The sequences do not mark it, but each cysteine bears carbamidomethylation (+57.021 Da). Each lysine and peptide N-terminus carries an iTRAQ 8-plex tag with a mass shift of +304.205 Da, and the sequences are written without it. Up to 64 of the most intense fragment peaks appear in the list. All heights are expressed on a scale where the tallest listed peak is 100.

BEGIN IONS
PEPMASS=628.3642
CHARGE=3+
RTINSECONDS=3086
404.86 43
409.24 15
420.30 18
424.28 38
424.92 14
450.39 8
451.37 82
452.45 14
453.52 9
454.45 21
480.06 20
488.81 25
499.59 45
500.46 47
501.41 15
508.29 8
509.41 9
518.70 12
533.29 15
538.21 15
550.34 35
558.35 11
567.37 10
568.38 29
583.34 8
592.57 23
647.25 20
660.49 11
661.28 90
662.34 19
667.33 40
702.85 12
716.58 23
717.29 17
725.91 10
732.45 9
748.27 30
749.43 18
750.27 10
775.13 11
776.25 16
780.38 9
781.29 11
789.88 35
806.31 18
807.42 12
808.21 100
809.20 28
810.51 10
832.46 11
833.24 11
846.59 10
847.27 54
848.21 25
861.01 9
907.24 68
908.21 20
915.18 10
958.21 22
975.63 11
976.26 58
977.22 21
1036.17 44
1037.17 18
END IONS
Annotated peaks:
y1 451.37
y2 550.34
y3 647.25
y4 748.27
y5 847.27
y5²⁺ 424.28
y6 976.26
y6²⁺ 488.81
y7²⁺ 538.21
y10²⁺ 732.45
b3 661.28
b4 808.21
b5 907.24
b6 1036.17
b6²⁺ 518.70
b7²⁺ 568.38
b9²⁺ 667.33
y1 isotope 452.45
b3 isotope 662.34
y4 isotope 749.43
b4 isotope 809.20
y5 isotope 848.21
b5 isotope 908.21
y6 isotope 977.22
b6 isotope 1037.17
Top candidate: DLQFVEVTD(-h2o)VK [medium, 70%]; or DLQFVEVT(-h2o)DVK [very low, 20%]

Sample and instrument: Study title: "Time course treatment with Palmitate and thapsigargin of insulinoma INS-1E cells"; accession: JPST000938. The specimen is from Rattus rattus. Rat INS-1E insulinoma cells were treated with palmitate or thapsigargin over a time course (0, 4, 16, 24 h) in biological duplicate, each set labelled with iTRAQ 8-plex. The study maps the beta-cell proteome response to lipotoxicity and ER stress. The sample: material: INS-1E insulinoma cells; strain: INS-1E. Protein digestion was performed with trypsin. Fragmentation by CID; spectra measured on LTQ Orbitrap Velos. The fragment scans are low resolution (about ±0.5 m/z).